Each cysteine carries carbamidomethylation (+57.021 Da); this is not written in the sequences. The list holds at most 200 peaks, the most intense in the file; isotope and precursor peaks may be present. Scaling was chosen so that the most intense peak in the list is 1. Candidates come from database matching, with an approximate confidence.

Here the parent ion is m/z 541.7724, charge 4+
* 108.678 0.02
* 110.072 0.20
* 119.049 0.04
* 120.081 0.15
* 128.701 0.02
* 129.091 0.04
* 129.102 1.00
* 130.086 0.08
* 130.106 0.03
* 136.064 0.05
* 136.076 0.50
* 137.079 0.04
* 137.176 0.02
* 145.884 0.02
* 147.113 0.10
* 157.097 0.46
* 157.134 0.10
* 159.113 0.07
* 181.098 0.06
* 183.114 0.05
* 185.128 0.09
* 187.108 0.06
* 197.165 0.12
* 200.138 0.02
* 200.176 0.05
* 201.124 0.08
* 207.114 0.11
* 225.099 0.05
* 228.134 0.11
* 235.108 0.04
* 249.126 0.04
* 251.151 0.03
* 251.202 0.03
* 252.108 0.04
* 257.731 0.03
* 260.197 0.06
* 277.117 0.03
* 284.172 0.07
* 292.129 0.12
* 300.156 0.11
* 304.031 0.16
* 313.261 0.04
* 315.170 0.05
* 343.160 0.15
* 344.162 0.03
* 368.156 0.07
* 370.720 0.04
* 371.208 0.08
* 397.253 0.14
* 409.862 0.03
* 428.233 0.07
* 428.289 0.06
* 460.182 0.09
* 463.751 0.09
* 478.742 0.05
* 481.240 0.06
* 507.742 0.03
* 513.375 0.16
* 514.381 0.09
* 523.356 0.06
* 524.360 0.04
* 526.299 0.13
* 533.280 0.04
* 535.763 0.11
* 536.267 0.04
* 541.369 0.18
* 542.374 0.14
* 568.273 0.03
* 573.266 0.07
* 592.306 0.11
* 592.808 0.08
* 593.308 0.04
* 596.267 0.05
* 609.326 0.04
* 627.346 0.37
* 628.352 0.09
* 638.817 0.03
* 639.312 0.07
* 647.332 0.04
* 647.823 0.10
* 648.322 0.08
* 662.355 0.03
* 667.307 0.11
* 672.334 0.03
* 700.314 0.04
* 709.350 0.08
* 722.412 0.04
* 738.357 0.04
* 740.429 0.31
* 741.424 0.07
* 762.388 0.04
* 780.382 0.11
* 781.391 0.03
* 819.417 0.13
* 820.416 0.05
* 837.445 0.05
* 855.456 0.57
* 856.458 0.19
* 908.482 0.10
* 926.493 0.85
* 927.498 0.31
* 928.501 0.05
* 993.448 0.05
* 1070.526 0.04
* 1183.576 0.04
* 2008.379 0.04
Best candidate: VSFEGGIYQLGGHGMFLSHK
Match confidence: 90%
Formula: C99H146N26O27S | Calculated monoisotopic mass: 2163.0571 Da | Precursor mass error: +1.5 ppm | Intensity explained: 31% | Species: Helicobacter cinaedi | Precursor neutral mass: 2163.060 Da | Order taken from the database: V1-S2, F3-Q9, M15-L17
Assigned peaks: Imm-H (110.07); Imm-F (120.08); y1-H2O (129.10); y1-NH3 (130.09); y1-H2O M+1 (130.11); Imm-Y (136.08); Imm-Y M+1 (137.08); y1 (147.11); a2 (159.11); b2 (187.11); int GGI (228.13); int GGH (252.11); y2 (284.17); y3 (371.21); y8^2 (478.74); y10^2 (535.76); y10^2 M+1 (536.27); y11^2 (592.31); y11^2 M+1 (592.81); y11^2 M+2 (593.31); y12-H2O^2 (647.33); y12-NH3^2 (647.82); y12-NH3^2 M+1 (648.32); b7-H2O (672.33); y6 (762.39); y7 (819.42); y7 M+1 (820.42); y10 (1070.53)

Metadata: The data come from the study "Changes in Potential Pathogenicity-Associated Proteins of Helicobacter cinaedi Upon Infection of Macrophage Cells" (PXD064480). Origin (species): Helicobacter cinaedi CCUG 18818 = ATCC BAA-847. Conditions of this sample: strain: ATCC BAA-847. Digestion: trypsin. Note that the instrument was Q Exactive HF.